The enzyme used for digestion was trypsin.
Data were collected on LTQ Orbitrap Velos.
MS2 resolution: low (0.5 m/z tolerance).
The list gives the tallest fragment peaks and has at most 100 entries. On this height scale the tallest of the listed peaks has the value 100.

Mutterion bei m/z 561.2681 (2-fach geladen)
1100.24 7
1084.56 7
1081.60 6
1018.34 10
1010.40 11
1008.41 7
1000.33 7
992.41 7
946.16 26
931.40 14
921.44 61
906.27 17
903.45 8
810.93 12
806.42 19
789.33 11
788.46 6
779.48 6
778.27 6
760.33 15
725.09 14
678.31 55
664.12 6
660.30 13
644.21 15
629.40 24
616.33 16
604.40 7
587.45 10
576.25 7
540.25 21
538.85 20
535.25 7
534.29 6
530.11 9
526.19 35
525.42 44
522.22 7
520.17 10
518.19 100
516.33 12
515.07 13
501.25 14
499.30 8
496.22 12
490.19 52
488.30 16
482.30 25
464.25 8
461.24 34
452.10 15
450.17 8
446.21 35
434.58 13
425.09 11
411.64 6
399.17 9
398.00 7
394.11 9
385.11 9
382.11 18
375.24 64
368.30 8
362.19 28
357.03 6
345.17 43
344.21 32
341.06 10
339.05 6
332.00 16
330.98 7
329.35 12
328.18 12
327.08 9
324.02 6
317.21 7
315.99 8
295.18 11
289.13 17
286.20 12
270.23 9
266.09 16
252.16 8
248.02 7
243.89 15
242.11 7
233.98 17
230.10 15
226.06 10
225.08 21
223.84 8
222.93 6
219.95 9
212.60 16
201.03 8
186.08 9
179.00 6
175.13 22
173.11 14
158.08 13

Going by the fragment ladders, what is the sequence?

The 2+ precursor at m/z 561.2681 corresponds to a neutral mass of 1120.522 Da.

From a start of water plus a proton (19.018), the y ions read from the C-terminal end:
y2 233.98: +214.96 = a mass that would fit K/Q + S, or N + T
y3 362.19: +128.21 = K/Q
y4 461.24: +99.05 = V
y5 518.19: +56.95 = G
y6 678.31: +160.12 = C(+57.02)
y7 806.42: +128.11 = K/Q
y8 921.44: +115.02 = D
y9 1008.41: +86.97 = S
Delta (MH+ - last y): 113.12 = L/I

b ladder (N-terminus first), start = proton (1.007):
b2 201.03: +200.02 = a mass that would fit A + E, or L/I + S, or T + V
b3 315.99: +114.96 = D
b(n) 760.33: +444.34 = a stretch that the mass alone does not identify
Delta mass, final b ion to full peptide (MH+ minus water): 343.19 = a stretch that the mass alone does not identify

Result: LSD(K/Q)C(+57.02)GV(K/Q)<gap 214.96>, incomplete where a mass is shown. Each L may be isoleucine.

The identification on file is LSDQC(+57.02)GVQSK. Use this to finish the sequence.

Gap 214.96 -> SK (215.127)
The peptide's calculated mass is 1120.518 Da.

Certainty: high, 99%
Explained peaks:
ion	m/z
a2	173.11
b2	201.03
y2	233.98
b3	315.99
y3-H2O	344.21
y3-NH3	345.17
y3	362.19
y4	461.24
y5-NH3	501.25
y5	518.19
a5	576.25
b6-NH3	644.21
y6-H2O	660.30
y6	678.31
b7	760.33
y7-H2O	788.46
y7-NH3	789.33
y7	806.42
y8-H2O	903.45
y8	921.44
y9	1008.41